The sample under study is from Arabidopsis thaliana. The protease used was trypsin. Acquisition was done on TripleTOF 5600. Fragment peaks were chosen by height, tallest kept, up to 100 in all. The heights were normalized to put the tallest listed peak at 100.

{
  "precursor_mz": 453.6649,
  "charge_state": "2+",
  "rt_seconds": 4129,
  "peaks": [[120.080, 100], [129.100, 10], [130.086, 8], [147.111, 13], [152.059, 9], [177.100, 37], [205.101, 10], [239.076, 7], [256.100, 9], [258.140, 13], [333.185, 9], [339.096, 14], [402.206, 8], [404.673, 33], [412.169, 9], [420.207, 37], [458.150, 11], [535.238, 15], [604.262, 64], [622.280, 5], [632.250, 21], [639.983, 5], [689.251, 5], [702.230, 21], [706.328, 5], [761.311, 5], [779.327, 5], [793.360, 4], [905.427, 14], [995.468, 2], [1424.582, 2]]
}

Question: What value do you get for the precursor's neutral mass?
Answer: A neutral mass of 905.315 Da follows from (m/z − 1.00728) × 2.

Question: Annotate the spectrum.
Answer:
y1	147.111
y4	420.207
y5	535.238
y6	702.230
y1-NH3	130.086
y2-H2O	258.140
y4-H2O	402.206
y6-H3PO4	604.262
a2	177.100
precursor-H3PO4^2	404.673
F immonium	120.080

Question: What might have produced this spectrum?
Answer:
1. GFS(+79.97)DSGEK: confident, 98%

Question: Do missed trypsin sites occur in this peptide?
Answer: No site was missed.

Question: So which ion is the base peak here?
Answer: The ion F immonium accounts for m/z 120.080: the immonium ion of phenylalanine.

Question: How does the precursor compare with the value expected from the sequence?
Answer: Using the theoretical m/z of 453.6657, one obtains an error of -1.7 ppm.

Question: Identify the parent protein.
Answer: Protein MODIFIER OF SNC1 11 (MOS11, Q9LZ08), residues 48 to 55; it is shared, with other genes numbering 2.